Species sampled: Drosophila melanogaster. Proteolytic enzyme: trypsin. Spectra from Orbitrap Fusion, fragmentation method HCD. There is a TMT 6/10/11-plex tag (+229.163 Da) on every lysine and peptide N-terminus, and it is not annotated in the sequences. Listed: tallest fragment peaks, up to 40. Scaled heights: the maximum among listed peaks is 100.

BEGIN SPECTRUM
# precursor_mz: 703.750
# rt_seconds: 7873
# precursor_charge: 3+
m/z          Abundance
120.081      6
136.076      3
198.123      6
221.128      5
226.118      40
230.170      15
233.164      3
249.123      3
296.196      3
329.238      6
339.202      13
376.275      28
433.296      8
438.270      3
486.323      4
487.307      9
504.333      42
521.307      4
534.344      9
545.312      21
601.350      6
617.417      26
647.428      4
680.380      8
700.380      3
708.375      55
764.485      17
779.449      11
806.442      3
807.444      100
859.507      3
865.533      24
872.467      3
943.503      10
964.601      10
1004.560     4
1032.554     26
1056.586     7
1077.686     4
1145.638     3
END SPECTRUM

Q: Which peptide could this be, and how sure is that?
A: VSEYVPQIVTFIQK (confident)

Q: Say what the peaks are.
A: b5 807.44, b4 708.38, y2 504.33, int(PQ) 226.12, y1 376.28, y3 617.42, b7 1032.55, y5 865.53, b3 545.31, y4 764.49, tag ion 230.17, int(PQI) 339.20, a5 779.45, y6 964.60, y2-NH3 487.31, a4 680.38, Imm-F 120.08, int(PQ-CO) 198.12, b1 329.24, int(TF-CO) 221.13, y7 1077.69, a7 1004.56, y2-H2O 486.32, Imm-Y 136.08, b8 1145.64, int(TF) 249.12, int(VPQI) 438.27

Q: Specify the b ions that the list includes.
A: b1, b3, b4, b5, b7 and b8.